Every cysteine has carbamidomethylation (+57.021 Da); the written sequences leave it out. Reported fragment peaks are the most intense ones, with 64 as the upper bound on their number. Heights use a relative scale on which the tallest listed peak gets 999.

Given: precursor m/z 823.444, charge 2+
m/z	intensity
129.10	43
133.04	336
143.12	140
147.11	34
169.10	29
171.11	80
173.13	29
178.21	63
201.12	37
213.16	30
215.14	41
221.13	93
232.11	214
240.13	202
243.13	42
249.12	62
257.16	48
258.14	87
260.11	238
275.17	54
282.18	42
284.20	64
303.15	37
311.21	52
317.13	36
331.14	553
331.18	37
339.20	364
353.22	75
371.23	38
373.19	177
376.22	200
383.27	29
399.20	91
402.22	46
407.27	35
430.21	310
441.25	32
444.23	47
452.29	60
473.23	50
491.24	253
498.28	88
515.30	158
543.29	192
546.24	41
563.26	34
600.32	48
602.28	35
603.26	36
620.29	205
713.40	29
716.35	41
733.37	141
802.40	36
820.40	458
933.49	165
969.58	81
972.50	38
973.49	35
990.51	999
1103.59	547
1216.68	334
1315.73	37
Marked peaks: y1 at 147.11; y2 at 275.17; y3 at 376.22; y4 at 491.24; y5 at 620.29; y6 at 733.37; y7 at 820.40; y8 at 933.49; y9 at 990.51; y10 at 1103.59; y11 at 1216.68; y12 at 1315.73; b2 at 171.11; b3 at 331.14; b4 at 430.21; b5 at 543.29; b7 at 713.40; y1-H2O at 129.10; y2-H2O at 257.16; y2-NH3 at 258.14; y4-H2O at 473.23; y5-H2O at 602.28; y5-NH3 at 603.26; y7-H2O at 802.40; y9-H2O at 972.50; y9-NH3 at 973.49; a2 at 143.12; a3 at 303.15; a4 at 402.22; a5 at 515.30; IS-CO internal at 173.13; IS internal at 201.12; VL internal at 213.16; LE-CO internal at 215.14; CV-CO internal at 232.11; LE internal at 243.13; CV internal at 260.11; LLG internal at 284.20; LGIS internal at 371.23; ICV internal at 373.19; VLLG internal at 383.27; C(cam) immonium at 133.04
Sequence: GICVLLGISLEDTQK - confident
Modifications: only the fixed ones; Matched intensity: 80%; Bonds covered: 13 of 14; Residues whose order the peaks leave open: G1-I2

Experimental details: Enzymatic digestion was performed using trypsin. Instrument: Orbitrap Fusion Lumos.